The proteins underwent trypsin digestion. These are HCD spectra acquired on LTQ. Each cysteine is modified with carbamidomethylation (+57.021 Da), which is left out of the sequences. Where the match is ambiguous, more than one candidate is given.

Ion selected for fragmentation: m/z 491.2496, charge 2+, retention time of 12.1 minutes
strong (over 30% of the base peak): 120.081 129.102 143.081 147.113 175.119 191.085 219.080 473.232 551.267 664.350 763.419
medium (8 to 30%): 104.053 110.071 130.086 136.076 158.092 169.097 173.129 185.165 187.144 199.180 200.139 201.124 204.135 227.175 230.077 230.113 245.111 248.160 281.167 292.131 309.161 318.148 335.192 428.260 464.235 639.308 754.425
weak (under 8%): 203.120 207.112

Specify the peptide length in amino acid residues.
9 residues long.

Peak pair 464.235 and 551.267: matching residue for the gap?
Between the peaks lies a gap of 87.032, matching serine (S), for which the residue mass is 87.032.

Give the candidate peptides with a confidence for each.
SMVISESTK, 0.99

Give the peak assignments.
104.053 (imm(M)), 129.102 (y1-H2O), 130.086 (y1-NH3), 147.113 (y1), 173.129 (int. IS-CO), 191.085 (a2), 201.124 (int. IS), 219.080 (b2), 248.160 (y2), 318.148 (b3), 335.192 (y3), 464.235 (y4), 551.267 (y5), 664.350 (y6), 763.419 (y7)